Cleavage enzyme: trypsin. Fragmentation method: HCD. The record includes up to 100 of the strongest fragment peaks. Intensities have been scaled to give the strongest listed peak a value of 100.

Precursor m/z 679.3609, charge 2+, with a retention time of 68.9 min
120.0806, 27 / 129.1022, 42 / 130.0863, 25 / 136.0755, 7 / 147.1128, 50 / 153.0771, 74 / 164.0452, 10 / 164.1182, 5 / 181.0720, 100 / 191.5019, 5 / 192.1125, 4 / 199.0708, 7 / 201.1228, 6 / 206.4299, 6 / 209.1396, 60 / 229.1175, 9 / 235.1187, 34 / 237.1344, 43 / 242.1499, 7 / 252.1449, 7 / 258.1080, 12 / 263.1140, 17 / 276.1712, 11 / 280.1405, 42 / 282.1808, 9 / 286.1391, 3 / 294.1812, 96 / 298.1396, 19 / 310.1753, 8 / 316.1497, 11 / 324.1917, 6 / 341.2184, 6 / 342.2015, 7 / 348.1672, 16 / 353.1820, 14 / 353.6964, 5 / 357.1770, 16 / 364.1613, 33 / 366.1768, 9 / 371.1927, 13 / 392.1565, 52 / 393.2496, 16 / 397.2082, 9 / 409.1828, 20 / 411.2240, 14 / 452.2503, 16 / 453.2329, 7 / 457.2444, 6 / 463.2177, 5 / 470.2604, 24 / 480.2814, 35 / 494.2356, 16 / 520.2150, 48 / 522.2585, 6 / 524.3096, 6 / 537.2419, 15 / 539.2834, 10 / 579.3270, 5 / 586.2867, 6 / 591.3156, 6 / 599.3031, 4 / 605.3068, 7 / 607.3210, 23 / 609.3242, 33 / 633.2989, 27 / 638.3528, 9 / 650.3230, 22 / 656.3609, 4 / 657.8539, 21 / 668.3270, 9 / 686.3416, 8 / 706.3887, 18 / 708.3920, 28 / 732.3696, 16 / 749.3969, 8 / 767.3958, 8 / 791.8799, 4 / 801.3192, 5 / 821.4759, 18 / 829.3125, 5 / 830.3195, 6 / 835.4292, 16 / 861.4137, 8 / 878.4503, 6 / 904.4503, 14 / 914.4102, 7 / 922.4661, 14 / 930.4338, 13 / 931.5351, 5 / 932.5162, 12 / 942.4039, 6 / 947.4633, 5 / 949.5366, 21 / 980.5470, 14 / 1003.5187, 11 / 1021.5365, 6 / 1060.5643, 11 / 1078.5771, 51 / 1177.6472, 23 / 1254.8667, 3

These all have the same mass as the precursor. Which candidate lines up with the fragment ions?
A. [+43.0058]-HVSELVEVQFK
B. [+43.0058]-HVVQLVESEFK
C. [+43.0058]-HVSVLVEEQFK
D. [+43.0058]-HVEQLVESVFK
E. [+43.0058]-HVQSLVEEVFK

Option D, [+43.0058]-HVEQLVESVFK.

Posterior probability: 0.99
Assignments:
m/z 120.0806: Imm-F
m/z 129.1022: y1-H2O
m/z 130.0863: y1-NH3
m/z 147.1128: y1
m/z 153.0771: a1
m/z 181.0720: b1
m/z 201.1228: internal VE-CO
m/z 229.1175: internal VE
m/z 242.1499: internal QL
m/z 252.1449: a2
m/z 258.1080: internal EQ
m/z 276.1712: y2-H2O
m/z 280.1405: b2
m/z 294.1812: y2
m/z 298.1396: internal VES-H2O
m/z 316.1497: internal VES
m/z 324.1917: internal LVE-H2O
m/z 341.2184: internal QLV
m/z 342.2015: internal LVE
m/z 353.1820: internal EQL-H2O
m/z 357.1770: internal VEQ
m/z 371.1927: internal EQL
m/z 393.2496: y3
m/z 409.1828: b3
m/z 463.2177: internal ESVF
m/z 470.2604: internal VEQL
m/z 480.2814: y4
m/z 520.2150: b4-NH3
m/z 537.2419: b4
m/z 591.3156: y5-H2O
m/z 609.3242: y5
m/z 633.2989: b5-NH3
m/z 650.3230: b5
m/z 708.3920: y6
m/z 732.3696: b6-NH3
m/z 749.3969: b6
m/z 821.4759: y7
m/z 861.4137: b7-NH3
m/z 932.5162: y8-NH3
m/z 947.4633: b8-H2O
m/z 949.5366: y8
m/z 1060.5643: y9-H2O
m/z 1078.5771: y9
m/z 1177.6472: y10